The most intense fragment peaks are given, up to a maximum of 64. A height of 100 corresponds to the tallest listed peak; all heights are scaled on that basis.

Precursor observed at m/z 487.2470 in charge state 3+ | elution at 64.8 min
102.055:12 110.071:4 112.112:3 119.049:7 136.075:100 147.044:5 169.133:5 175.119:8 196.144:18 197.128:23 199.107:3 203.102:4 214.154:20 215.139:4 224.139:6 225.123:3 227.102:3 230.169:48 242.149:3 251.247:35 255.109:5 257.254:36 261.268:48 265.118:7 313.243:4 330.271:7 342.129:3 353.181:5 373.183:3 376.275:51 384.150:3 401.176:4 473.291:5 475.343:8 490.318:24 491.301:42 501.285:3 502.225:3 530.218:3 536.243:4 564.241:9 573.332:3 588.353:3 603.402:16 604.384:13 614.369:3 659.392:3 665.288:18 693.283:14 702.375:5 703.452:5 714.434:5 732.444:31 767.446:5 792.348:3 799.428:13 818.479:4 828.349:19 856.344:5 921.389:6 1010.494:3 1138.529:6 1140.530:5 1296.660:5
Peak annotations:
y1 +K[TMT6plex] 376.28
y2 +D 491.30
y3 +L 604.38
y4 +Y 767.45
y8 1296.66
b4 564.24
b5 +E 693.28
b6 +Y 856.34
y2-H2O 473.29
a2 265.12
a4 536.24
a5 665.29
a6 828.35
int. EDR 401.18
int. EDRE 530.22
E immonium 102.06
Y immonium 136.08
tag ion 230.17
Rank 1: YEDREYLDK[TMT6plex] (firm, 99%)
Bond coverage: 6 of 8
Observed mass: 1458.719 Da
Stretches of unproven order: E2-R4

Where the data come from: The biological material was derived from Mytilus galloprovincialis. Mediterranean mussels were exposed for 7 and 28 days to seawater (control), an acetone solvent control, or 10 µg/L of the flame retardant TDCPP, and their gill proteomes were compared. Gill protein pools from the six treatments were labelled with TMT 6-plex, with one pool per treatment in each of three multiplexed experiments. Each experiment was split into eight high-pH reversed-phase fractions. The sample: run type: fraction series; material: gills; mixed conditions: control, solvent control (acetone) and TDCPP 10 µg/L at 7 and 28 days; extract: high pH reversed-phase peptide fraction; fraction: fraction 1. Digestion enzyme: trypsin. The data come from LTQ Orbitrap Elite.